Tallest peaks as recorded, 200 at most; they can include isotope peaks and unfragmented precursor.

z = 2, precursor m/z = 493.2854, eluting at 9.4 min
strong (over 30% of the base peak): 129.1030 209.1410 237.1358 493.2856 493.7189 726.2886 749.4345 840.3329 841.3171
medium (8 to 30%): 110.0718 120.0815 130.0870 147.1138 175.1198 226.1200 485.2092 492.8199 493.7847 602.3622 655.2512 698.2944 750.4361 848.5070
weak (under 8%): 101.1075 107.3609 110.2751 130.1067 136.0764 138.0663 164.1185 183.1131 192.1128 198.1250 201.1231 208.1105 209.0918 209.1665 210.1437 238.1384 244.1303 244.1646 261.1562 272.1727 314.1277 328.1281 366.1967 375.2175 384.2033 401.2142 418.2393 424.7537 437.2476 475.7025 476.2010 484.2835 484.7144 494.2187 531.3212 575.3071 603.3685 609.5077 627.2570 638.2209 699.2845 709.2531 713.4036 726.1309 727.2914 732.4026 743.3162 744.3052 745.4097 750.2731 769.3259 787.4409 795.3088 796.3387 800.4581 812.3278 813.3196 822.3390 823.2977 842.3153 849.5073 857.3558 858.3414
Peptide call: HVFALKDR
Chance of being right: 0.99
Chemical formula: C45H72N14O11 | Matched intensity: 41% | Backbone bonds with an ion: 6 of 7 | From protein: Fusaric acid resistance protein (C3Y92_04450, A0A4V0YQJ6) | Order taken from the database: K6-D7
Annotated peaks: 101.11 = imm K; 110.07 = imm H; 120.08 = imm F; 175.12 = y1; 209.14 = a2; 210.14 = a2 M+1; 237.14 = b2; 238.14 = b2 M+1; 244.13 = int(KD); 366.20 = b3-H2O; 375.22 = y6(2+); 384.20 = b3; 401.21 = y3-NH3; 418.24 = y3; 424.75 = y7(2+); 484.28 = precursor-H2O(2+); 493.29 = precursor(2+); 493.78 = precursor(2+) M+1; 531.32 = y4; 602.36 = y5; 603.37 = y5 M+1; 732.40 = y6-NH3; 749.43 = y6; 750.44 = y6 M+1; 848.51 = y7; 849.51 = y7 M+1

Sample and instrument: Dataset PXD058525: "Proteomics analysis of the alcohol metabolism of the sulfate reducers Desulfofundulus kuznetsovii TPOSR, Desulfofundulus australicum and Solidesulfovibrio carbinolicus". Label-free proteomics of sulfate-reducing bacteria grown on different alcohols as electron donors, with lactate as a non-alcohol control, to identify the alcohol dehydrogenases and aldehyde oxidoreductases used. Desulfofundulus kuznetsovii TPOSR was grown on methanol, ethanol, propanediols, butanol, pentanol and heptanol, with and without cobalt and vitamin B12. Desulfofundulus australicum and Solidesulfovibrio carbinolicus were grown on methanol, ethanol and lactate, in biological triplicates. Peptides were produced with trypsin as the protease. Fragmentation was carried out by HCD, with Orbitrap Exploris 480 as the instrument.